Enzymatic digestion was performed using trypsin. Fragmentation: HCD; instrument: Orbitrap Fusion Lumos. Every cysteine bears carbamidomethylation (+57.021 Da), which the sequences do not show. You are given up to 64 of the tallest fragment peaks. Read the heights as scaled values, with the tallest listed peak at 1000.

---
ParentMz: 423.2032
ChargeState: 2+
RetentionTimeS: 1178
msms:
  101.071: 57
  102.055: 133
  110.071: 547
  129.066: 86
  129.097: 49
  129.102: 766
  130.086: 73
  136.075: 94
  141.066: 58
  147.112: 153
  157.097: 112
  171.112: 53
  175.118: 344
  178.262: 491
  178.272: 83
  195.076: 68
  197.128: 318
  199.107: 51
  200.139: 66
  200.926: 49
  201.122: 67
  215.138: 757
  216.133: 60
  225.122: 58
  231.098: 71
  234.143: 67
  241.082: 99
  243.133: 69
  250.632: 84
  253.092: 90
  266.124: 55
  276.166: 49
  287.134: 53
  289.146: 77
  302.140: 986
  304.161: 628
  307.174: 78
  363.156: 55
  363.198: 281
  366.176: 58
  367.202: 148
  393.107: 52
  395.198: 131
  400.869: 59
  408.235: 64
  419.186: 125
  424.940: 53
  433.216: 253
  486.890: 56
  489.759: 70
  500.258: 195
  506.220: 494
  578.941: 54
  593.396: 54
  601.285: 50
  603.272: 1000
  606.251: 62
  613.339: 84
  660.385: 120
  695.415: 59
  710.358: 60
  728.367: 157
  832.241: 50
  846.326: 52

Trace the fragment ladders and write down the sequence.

With m/z 423.2032 and charge 2+, the precursor has a neutral mass of 844.392 Da.

In the y series, reading runs from the C-terminus and begins at water plus a proton (19.018):
y1 175.118: +156.100 = R
y2 304.161: +129.043 = E
y3 419.186: +115.025 = D
y4 506.220: +87.034 = S
y5 603.272: +97.052 = P
Spacing between the final y ion and MH+: 242.13 = a gap consistent with E + L/I, or K + N

Together the steps give [242.13 Da]PSDER, with each open stretch written as its mass.

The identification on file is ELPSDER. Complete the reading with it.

Gap 242.13 -> EL (242.127)
Peptide mass: 844.393 Da (calculated).

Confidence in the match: 99%
Peak identities:
a(1) 102.06
y(1) 175.12
a(2) 215.14
b(2)-H2O 225.12
b(2) 243.13
y(2)-NH3 287.13
y(5)^2 302.14
y(2) 304.16
y(3) 419.19
y(4) 506.22
y(5) 603.27